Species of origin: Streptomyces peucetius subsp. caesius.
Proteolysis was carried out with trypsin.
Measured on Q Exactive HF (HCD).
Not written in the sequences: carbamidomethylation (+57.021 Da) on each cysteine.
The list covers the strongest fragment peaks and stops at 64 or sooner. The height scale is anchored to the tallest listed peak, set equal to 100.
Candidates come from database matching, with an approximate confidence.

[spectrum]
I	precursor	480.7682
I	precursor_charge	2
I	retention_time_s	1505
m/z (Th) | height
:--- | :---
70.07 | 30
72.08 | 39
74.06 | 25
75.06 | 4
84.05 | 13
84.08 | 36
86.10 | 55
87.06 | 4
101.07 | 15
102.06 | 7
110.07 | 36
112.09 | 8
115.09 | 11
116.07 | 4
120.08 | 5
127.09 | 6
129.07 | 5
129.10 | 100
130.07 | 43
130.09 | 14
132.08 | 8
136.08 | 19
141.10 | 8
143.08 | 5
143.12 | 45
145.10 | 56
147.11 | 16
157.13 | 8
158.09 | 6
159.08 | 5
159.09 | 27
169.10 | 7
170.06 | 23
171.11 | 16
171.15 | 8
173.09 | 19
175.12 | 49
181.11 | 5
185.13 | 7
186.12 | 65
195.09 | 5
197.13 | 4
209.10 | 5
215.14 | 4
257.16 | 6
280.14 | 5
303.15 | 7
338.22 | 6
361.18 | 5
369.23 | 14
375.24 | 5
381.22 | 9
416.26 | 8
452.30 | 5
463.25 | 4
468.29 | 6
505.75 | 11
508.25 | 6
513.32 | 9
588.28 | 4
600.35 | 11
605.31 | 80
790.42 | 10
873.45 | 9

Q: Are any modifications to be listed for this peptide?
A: No, nothing to report.

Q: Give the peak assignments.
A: y1 +R = 175.12; y3 +GE = 361.18; y4 +F = 508.25; y5 +P = 605.31; y5^2 = 303.15; y7 +GK = 790.42; b2 +GI = 171.11; b6 = 600.35; y1-NH3 = 158.09; y5-NH3 = 588.28; b4-H2O = 338.22; a2 = 143.12; imm P = 70.07; imm E-H2O = 84.05; imm K-NH3 = 84.08; imm L/I = 86.10; imm E = 102.06; imm R-NH3 = 112.09; imm F = 120.08

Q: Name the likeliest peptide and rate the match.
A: GIGKPFGER 99%

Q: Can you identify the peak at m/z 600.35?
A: Peak at m/z 600.35, assigned b6: the first 6 residues (GIGKPF), charge 1+.

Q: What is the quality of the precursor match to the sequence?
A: Using the theoretical m/z of 480.7667, one obtains an error of +3.1 ppm.

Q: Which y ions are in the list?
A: y1, y3, y4, y5 and y7.